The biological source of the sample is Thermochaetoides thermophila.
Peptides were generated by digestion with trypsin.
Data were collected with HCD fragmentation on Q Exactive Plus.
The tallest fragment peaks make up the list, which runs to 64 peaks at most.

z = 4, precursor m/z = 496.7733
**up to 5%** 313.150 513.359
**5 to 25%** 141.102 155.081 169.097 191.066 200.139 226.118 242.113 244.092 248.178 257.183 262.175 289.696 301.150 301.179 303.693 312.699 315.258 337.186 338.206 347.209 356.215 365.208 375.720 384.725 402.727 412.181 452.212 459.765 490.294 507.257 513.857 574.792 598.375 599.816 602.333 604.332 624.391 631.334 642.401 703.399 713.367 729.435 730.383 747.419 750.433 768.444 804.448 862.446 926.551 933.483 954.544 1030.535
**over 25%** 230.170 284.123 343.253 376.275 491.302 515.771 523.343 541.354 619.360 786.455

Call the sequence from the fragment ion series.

Precursor (4+) at m/z 496.7733: neutral mass 1983.064 Da.

y-ion ladder, read starting at the C-terminus, from H2O plus a proton (19.018):
y1 376.275: +357.257 = K(+229.16)
y2 491.302: +115.027 = D
y3 619.360: +128.058 = Q
y4 747.419: +128.059 = Q
y5 862.446: +115.027 = D
y6 933.483: +71.037 = A
y7 1030.535: +97.052 = P
From the final y ion to the whole peptide (MH+): 953.54 = an open gap

Starting from a proton (1.007), the b series reads from the N-terminus:
b1 343.253: +342.246 = L/I with the terminal +229.16
b3 541.354: +198.101 = tentatively P + T, order unknown
b4 642.401: +101.047 = T
b5 729.435: +87.034 = S
b6 786.455: +57.020 = G
b8 954.544: +168.089 = tentatively A + P, order unknown

From these steps alone: (tmt)-L[198.101 Da]TSG[168.089 Da]PADQQDK(tmt). I and L are not distinguished.

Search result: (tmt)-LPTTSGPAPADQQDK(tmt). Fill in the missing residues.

PT accounts for the 198.101 gap (calc. 198.100).
PA accounts for the 168.089 gap (calc. 168.090).
Calculated mass 1983.068 Da; observed 1983.064 Da.

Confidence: very strong
Fragment annotation: 491.30 y2, 376.28 y1, 343.25 b1, 515.77 y7^2, 786.46 b6, 284.12 int. PAD, 619.36 y3, 541.35 b3, 523.34 b3-H2O, 230.17 cleaved tag, 169.10 int. PA, 624.39 b4-H2O, 642.40 b4, 602.33 y3-NH3, 954.54 b8, 141.10 int. PA-CO, 507.26 y7-NH3^2, 729.44 b5, 412.18 int. PADQ, 862.45 y5, 1030.54 y7, 747.42 y4, 768.44 b6-H2O, 244.09 int. DQ, 301.18 y3-H2O^2, 242.11 int. SGP, 933.48 y6, 315.26 a1, 452.21 int. PAPAD, 713.37 y12-H2O^2, 155.08 int. GP, 365.21 y4-H2O^2, 337.19 int. PAPA, 599.82 y9^2, 226.12 int. GPA, 926.55 a8, 513.36 a3, 313.15 int. SGPA